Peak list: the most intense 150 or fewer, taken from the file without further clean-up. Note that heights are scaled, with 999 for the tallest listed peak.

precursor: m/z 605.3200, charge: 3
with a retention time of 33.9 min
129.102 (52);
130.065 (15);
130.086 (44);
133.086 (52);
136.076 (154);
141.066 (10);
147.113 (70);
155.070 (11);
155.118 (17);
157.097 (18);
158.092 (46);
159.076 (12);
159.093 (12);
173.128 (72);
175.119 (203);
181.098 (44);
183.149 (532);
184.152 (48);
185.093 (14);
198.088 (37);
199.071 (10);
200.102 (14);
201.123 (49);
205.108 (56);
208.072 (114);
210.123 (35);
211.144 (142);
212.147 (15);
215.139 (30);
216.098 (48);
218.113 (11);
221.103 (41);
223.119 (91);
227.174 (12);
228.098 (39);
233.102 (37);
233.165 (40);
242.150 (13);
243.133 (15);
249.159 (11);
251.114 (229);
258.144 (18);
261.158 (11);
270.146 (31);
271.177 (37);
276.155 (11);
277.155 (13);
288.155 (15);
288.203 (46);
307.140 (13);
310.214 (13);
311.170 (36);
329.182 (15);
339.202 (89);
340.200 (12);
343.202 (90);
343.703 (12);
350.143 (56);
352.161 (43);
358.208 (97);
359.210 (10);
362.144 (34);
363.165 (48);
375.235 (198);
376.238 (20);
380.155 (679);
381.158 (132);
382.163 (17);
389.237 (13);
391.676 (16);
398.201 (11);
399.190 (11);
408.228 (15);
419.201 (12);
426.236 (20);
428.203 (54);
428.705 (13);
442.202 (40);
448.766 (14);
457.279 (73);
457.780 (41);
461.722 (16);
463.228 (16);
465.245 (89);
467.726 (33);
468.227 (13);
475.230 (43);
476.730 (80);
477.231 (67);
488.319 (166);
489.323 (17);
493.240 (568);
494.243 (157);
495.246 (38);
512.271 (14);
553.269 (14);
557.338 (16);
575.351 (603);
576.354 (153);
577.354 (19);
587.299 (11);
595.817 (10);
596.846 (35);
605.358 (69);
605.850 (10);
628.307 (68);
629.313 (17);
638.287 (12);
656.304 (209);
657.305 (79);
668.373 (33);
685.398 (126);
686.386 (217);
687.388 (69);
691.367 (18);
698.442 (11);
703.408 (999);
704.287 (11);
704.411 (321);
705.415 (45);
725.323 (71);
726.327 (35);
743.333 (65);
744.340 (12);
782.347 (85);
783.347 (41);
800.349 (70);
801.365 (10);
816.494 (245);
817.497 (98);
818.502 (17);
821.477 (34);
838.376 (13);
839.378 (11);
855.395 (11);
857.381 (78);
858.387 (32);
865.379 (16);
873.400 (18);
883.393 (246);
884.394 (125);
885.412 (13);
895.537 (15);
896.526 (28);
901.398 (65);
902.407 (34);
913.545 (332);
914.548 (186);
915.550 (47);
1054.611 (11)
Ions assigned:
- immonium Y, 136.076
- GT-H2O internal, 141.066
- y1-NH3, 158.092
- GT internal, 159.076
- SI-CO internal, 173.128
- y1, 175.119
- PI-CO internal, 183.149
- PI-CO internal M+1, 184.152
- QS-H2O internal, 198.088
- SI internal, 201.123
- PI internal, 211.144
- PI internal M+1, 212.147
- EI-CO internal, 215.139
- QS internal, 216.098
- a2, 223.119
- b2-H2O, 233.102
- IQ internal, 242.150
- EI internal, 243.133
- IY-CO internal, 249.159
- b2, 251.114
- SIS-H2O internal, 270.146
- y2-NH3, 271.177
- IY internal, 277.155
- SIS internal, 288.155
- y2, 288.203
- IQS-H2O internal, 311.170
- IQS internal, 329.182
- PIQ internal, 339.202
- y6-H2O++, 343.202
- y6-H2O++ M+1, 343.703
- a3, 352.161
- y3-NH3, 358.208
- y3-NH3 M+1, 359.210
- b3-H2O, 362.144
- b6-H2O++, 363.165
- y3, 375.235
- y3 M+1, 376.238
- b3, 380.155
- b3 M+1, 381.158
- b3 M+2, 382.163
- b7-H2O++, 391.676
- PIQS internal, 426.236
- b8-H2O++, 442.202
- y8-NH3++, 448.766
- y8++, 457.279
- y8++ M+1, 457.780
- a4, 465.245
- b4-H2O, 475.230
- y4, 488.319
- y4 M+1, 489.323
- b4, 493.240
- b4 M+1, 494.243
- b4 M+2, 495.246
- y5-H2O, 557.338
- y5, 575.351
- y5 M+1, 576.354
- y5 M+2, 577.354
- a5, 628.307
- a5 M+1, 629.313
- b5-H2O, 638.287
- b5, 656.304
- b5 M+1, 657.305
- y6-H2O, 685.398
- y6-NH3, 686.386
- y6-NH3 M+1, 687.388
- y6, 703.408
- y6 M+1, 704.411
- y6 M+2, 705.415
- b6-H2O, 725.323
- b6-H2O M+1, 726.327
- b6, 743.333
- b6 M+1, 744.340
- b7-H2O, 782.347
- b7-H2O M+1, 783.347
- b7, 800.349
- y7, 816.494
- y7 M+1, 817.497
- y7 M+2, 818.502
- b8-H2O, 883.393
- b8-H2O M+1, 884.394
- y8-H2O, 895.537
- y8-NH3, 896.526
- b8, 901.398
- b8 M+1, 902.407
- y8, 913.545
- y8 M+1, 914.548
- y8 M+2, 915.550
Peptide: (+26)-SHEIYSGTPIQSISLR 90%
PTMs: an acetaldehyde adduct on the N-terminus
Monoisotopic mass: 1812.9370 Da
Precursor error: +0.6 ppm
Intensity explained: 85%
Cleavages seen: 14 of 15
Source protein: Histone-lysine N-methyltransferase, H3 lysine-79 specific (DOT1, Q04089)
Residues: 201-216
Neutral mass: 1812.938 Da

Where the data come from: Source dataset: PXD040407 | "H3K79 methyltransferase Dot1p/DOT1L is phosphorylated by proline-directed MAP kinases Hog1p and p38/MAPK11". Material from Saccharomyces cerevisiae was analysed. Sample conditions: material: purified Dot1p protein (gel band). Protease: trypsin. Analysis was carried out on Q Exactive HF.